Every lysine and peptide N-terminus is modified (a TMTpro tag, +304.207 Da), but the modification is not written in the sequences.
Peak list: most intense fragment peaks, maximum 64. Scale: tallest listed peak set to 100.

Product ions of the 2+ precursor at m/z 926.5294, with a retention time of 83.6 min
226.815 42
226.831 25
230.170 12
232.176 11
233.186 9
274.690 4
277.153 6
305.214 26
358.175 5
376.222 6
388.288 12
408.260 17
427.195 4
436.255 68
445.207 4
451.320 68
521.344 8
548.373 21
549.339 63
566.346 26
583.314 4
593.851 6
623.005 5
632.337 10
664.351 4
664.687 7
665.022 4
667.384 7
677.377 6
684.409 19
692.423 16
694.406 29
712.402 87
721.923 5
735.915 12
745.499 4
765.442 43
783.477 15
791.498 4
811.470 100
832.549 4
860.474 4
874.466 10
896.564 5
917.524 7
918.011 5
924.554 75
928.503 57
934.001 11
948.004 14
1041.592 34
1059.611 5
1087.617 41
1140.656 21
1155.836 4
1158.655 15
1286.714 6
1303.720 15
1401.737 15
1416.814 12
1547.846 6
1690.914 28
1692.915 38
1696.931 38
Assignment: MLYVIYAQDK
How sure: 0.99
Modifications: only the fixed ones
Formula: C74[13C]14H140N14[15N]4O22S
Calculated monoisotopic mass: 1851.0461 Da
Precursor mass error: -1.0 ppm
Backbone bonds with an ion: 9 of 9
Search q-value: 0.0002
Measured neutral mass: 1851.044 Da
Order not fixed by the main ion series: none
Interpreted peaks: LY internal 277.153 | tag ion 305.214 | LYV internal 376.222 | a1 408.260 | b1 436.255 | y1 451.320 | a2 521.344 | b2 549.339 | y2 566.346 | y3-NH3 677.377 | a3 684.409 | y3 694.406 | b3 712.402 | y4 765.442 | a4 783.477 | b4 811.470 | a5 896.564 | prec-H2O(2+) 917.524 | prec-NH3(2+) 918.011 | b5 924.554 | y5 928.503 | y6 1041.592 | b6 1087.617 | y7 1140.656 | b7 1158.655 | b8 1286.714 | y8 1303.720 | b9 1401.737 | y9 1416.814

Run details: enzyme=trypsin. Instrument used: Orbitrap Fusion Lumos.